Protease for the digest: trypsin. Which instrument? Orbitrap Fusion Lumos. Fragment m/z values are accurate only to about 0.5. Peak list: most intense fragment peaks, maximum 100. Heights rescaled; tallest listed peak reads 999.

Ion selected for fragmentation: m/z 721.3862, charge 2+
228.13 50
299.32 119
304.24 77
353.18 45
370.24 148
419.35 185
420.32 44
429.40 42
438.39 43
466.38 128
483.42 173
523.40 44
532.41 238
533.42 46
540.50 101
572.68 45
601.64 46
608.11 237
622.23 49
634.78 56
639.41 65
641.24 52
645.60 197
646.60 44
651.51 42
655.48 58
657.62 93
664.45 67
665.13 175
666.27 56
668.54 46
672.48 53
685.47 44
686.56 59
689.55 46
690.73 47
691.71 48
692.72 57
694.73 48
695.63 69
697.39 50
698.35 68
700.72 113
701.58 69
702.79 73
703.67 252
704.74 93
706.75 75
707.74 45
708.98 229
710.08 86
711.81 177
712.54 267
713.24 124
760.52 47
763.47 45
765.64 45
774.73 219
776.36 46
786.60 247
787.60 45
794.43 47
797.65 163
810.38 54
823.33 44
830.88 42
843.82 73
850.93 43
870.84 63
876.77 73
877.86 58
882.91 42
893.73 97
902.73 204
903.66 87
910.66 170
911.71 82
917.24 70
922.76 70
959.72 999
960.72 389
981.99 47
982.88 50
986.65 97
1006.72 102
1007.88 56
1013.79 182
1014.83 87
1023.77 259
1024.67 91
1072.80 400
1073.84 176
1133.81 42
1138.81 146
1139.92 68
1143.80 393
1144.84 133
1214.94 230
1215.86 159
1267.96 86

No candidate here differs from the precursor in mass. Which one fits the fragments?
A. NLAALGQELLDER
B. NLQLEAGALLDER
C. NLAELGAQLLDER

(A)
The number of matched b and y ions is 24 for A, 13 for B and 17 for C.

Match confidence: high, 99%
Explained peaks: [(299.32, "b3"), (419.35, "y3"), (420.32, "y3 M+1"), (466.38, "b5-NH3"), (483.42, "b5"), (523.40, "b6-NH3"), (532.41, "y4"), (533.42, "y4 M+1"), (540.50, "b6"), (608.11, "y11++"), (645.60, "y5"), (646.60, "y5 M+1"), (651.51, "b7-NH3"), (668.54, "b7"), (712.54, "precursor-H2O++"), (774.73, "y6"), (797.65, "b8"), (893.73, "b9-NH3"), (902.73, "y7"), (903.66, "y7 M+1"), (910.66, "b9"), (911.71, "b9 M+1"), (959.72, "y8"), (960.72, "y8 M+1"), (1006.72, "b10-NH3"), (1007.88, "b10-NH3 M+1"), (1023.77, "b10"), (1024.67, "b10 M+1"), (1072.80, "y9"), (1073.84, "y9 M+1"), (1138.81, "b11"), (1139.92, "b11 M+1"), (1143.80, "y10"), (1144.84, "y10 M+1"), (1214.94, "y11"), (1215.86, "y11 M+1"), (1267.96, "b12")]